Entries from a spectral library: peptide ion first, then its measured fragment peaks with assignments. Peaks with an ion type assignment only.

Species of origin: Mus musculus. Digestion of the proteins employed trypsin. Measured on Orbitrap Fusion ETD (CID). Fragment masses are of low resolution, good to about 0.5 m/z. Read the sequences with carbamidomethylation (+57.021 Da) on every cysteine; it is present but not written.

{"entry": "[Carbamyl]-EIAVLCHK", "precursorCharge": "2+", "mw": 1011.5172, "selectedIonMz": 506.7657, "peakList": [[173.01,25,"b1"],[286.08,56,"b2"],[357.21,86,"b3"],[364.35,27,"y6^2"],[420.87,84,"y7^2"],[444.22,39,"y3"],[456.35,42,"b4"],[557.36,93,"y4"],[558.36,23,"y4 M+1"],[569.38,11,"b5"],[656.43,97,"y5"],[657.40,15,"y5 M+1"],[727.44,100,"y6"],[728.48,23,"y6 M+1"],[840.56,25,"y7"],[866.47,12,"b7"]]}
Confidence: good, 90%

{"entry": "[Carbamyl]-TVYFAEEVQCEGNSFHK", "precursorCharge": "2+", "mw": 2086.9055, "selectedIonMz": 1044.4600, "peakList": [[407.29,34,"b3"],[554.32,48,"b4"],[625.39,32,"b5"],[689.51,35,"y6"],[754.40,29,"b6"],[818.44,34,"y7"],[883.33,32,"b7"],[923.08,100,"y15^2"],[972.67,40,"y16^2"],[978.47,61,"y8"],[982.49,43,"b8"],[1035.81,50,"p-H2O^2"],[1088.55,35,"y9-H2O"],[1089.49,62,"y9-NH3"],[1090.52,27,"y9-NH3 M+1"],[1106.50,68,"y9"],[1205.62,54,"y10"],[1334.69,75,"y11"],[1335.66,27,"y11 M+1"],[1463.62,43,"y12"],[1464.66,28,"y12 M+1"],[1534.70,41,"y13"]]}
Confidence: good, 90%

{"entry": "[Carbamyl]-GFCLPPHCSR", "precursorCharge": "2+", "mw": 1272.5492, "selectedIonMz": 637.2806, "peakList": [[377.22,16,"y6^2"],[408.18,21,"b3"],[422.23,5,"y3"],[513.82,5,"y8^2"],[521.30,6,"b4"],[587.53,6,"y9^2"],[600.30,6,"b5-H2O"],[628.57,30,"p-H2O^2"],[656.34,11,"y5"],[753.41,100,"y6"],[754.39,19,"y6 M+1"],[866.58,9,"y7"]]}
Confidence: good, 85%